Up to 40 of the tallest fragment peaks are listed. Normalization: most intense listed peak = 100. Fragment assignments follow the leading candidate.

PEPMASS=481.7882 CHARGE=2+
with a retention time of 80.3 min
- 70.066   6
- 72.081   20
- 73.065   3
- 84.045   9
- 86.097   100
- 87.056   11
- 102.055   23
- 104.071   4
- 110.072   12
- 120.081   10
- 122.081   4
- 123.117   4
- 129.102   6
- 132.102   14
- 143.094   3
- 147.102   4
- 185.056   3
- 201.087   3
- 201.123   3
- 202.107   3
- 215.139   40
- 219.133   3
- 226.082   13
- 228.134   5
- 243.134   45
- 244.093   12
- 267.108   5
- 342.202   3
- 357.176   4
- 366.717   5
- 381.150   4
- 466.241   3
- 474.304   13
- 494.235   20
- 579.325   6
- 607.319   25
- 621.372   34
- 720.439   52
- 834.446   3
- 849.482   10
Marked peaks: 72.081 immonium V, 84.045 immonium E-H2O, 86.097 immonium L/I, 102.055 immonium E, 120.081 immonium F, 132.102 y1, 215.139 a2, 243.134 b2, 342.202 b3, 474.304 y4, 621.372 y5, 720.439 y6, 849.482 y7
Candidate peptides:
#1 LEVFSRVL, 0.99
Molecular formula: C45H75N11O12
Theoretical neutral mass: 961.5597 Da
Error: +2.3 ppm
Matched intensity: 68%
Backbone bonds with an ion: 5 of 7
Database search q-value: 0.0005
Taxon: Homo sapiens
Measured neutral mass: 961.562 Da
Order not fixed by the main ion series: S5-V7

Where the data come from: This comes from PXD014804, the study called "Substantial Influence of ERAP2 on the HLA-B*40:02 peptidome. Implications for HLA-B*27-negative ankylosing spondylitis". Sampled organism(s): Homo sapiens. Conditions of this sample: strain: HMy2.C1R transfected with HLA-B*40:02; material: B lymphoblastoid cells; extract: HLA class I-bound peptides (W6/32 immunoaffinity, acid elution). No enzymatic digestion preceded the measurement of these peptides. Spectra were recorded on Q Exactive using HCD fragmentation.